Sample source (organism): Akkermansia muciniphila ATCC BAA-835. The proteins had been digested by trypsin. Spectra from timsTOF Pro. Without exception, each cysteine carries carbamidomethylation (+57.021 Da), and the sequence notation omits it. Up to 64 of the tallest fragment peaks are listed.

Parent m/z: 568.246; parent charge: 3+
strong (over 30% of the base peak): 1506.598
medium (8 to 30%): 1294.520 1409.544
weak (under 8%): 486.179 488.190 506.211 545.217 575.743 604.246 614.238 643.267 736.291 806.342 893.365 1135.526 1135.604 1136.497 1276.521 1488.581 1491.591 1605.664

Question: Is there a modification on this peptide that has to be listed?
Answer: None.

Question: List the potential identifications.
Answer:
* PVPDSGEQSYHGCNR [firm]

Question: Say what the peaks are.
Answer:
486.179 → internal PDSGE
506.211 → y4
604.246 → y10(2+)
614.238 → internal PDSGEQ
643.267 → y5
893.365 → y7
1294.520 → y11
1409.544 → y12
1488.581 → y13-H2O
1506.598 → y13
1605.664 → y14

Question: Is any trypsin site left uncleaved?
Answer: Zero missed sites.